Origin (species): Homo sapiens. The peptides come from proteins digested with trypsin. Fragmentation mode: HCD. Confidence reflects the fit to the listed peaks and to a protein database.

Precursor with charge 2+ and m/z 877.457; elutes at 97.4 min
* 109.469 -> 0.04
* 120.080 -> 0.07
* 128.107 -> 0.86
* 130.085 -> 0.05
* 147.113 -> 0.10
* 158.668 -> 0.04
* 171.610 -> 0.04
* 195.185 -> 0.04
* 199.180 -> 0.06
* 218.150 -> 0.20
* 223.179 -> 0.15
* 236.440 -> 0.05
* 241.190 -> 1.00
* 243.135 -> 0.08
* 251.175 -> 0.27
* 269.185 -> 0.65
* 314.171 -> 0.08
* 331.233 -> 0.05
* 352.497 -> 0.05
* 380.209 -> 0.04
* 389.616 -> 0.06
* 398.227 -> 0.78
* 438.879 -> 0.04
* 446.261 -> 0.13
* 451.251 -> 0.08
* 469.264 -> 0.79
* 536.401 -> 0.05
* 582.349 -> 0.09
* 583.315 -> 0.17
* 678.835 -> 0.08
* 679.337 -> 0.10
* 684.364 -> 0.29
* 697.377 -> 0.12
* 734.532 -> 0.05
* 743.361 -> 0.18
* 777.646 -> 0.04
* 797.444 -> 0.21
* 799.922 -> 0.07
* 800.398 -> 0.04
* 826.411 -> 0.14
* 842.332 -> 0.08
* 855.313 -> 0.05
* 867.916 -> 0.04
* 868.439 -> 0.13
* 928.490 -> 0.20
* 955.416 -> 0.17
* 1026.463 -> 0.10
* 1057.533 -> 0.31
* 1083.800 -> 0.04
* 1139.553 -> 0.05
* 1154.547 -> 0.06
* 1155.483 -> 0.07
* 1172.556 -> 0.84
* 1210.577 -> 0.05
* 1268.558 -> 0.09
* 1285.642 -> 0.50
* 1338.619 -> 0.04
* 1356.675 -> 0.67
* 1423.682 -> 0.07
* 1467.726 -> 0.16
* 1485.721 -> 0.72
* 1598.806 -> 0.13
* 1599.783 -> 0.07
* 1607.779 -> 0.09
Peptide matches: {"[Acetyl]-LLEALDEMLTHDIAK": "very strong, 99%"}
Molecular formula: C77H128N18O26S
Monoisotopic mass: 1752.8968 Da
Explained intensity: 85%
Bond coverage: 14 of 14
Source protein: EH domain-containing protein 2 (EHD2, Q9NZN4)
Location: 378-392
Annotation: 128.107: a(1)+, 130.085: y(1)-NH3+, 147.113: y(1)+, 218.150: y(2)+, 241.190: a(2)+, 243.135: int(LE), 251.175: b(2)-H2O+, 269.185: b(2)+, 314.171: int(LEA), 331.233: y(3)+, 398.227: b(3)+, 446.261: y(4)+, 451.251: b(4)-H2O+, 469.264: b(4)+, 582.349: b(5)+, 583.315: y(5)+, 678.835: y(12)++, 679.337: y(12)++ iso1, 684.364: y(6)+, 697.377: b(6)+, 743.361: y(13)++, 797.444: y(7)+, 826.411: b(7)+, 868.439: precursor-H2O++, 928.490: y(8)+, 1057.533: y(9)+, 1154.547: y(10)-H2O+, 1172.556: y(10)+, 1285.642: y(11)+, 1356.675: y(12)+, 1423.682: b(12)+, 1467.726: y(13)-H2O+, 1485.721: y(13)+, 1598.806: y(14)+, 1607.779: b(14)+